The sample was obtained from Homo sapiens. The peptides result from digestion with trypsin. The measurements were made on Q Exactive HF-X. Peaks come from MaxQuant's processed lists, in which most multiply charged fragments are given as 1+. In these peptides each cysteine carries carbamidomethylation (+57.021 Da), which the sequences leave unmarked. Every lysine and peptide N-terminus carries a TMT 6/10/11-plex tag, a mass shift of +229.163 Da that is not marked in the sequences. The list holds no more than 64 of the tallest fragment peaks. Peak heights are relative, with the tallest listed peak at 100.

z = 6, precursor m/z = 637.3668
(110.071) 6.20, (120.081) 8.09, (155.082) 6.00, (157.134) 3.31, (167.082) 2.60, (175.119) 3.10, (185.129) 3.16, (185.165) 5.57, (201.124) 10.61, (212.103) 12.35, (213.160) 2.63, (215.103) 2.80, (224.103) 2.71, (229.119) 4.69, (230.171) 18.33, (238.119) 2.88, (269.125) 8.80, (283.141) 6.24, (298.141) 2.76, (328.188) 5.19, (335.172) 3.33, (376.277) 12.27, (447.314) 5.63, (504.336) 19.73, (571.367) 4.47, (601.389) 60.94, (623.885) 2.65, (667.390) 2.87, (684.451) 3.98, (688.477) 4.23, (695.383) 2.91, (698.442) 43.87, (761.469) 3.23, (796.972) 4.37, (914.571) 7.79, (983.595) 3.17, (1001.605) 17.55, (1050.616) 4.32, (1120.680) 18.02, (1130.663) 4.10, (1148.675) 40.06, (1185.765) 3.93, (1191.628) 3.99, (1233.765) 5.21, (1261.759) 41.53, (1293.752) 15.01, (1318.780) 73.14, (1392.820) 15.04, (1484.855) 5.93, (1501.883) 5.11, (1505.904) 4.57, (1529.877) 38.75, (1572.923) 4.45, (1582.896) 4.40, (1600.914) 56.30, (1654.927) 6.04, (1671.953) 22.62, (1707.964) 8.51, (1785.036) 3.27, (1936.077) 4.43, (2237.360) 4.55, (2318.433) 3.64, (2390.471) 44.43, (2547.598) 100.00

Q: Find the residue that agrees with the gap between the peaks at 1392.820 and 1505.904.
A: The difference is 113.084, which corresponds to leucine or isoleucine (L/I), residue mass 113.084.

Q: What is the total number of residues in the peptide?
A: 31 residues long.

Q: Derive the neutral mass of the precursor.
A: The neutral mass is 3818.157 Da, from (m/z − 1.00728) × 6.

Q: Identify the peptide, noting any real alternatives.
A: {"KTPESFLGPNAALVDLDSLVSRPGPTPPGAK": "99%"}

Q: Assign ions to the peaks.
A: 1318.780 -> b8; 601.389 -> y4; 1600.914 -> b11; 698.442 -> y5; 1261.759 -> b7; 1148.675 -> b6; 1529.877 -> b10; 1671.953 -> b12; 504.336 -> y3; 230.171 -> cleaved tag; 1120.680 -> a6; 1001.605 -> b5; 1392.820 -> y12; 1293.752 -> y11; 212.103 -> internal PN; 376.277 -> y1; 201.124 -> internal SL; 269.125 -> internal GPN; 1707.964 -> y15; 120.081 -> Imm-F; 914.571 -> b4; 283.141 -> internal PNA; 1654.927 -> b12-NH3; 155.082 -> internal GP; 447.314 -> y2; 185.165 -> internal LV-CO; 1233.765 -> a7; 328.188 -> internal LVD; 1501.883 -> a10; 229.119 -> internal DL; 1505.904 -> y13; 1572.923 -> a11; 1936.077 -> y17; 1582.896 -> b11-H2O; 796.972 -> y14++; 1050.616 -> y9; 688.477 -> b2; 1130.663 -> b6-H2O; 157.134 -> internal AL-CO; 1785.036 -> b13; 983.595 -> b5-H2O; 185.129 -> internal AL; 215.103 -> internal VD; 213.160 -> internal LV

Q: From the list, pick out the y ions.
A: y1, y2, y3, y4, y5, y9, y11, y12, y13, y14, y15 and y17.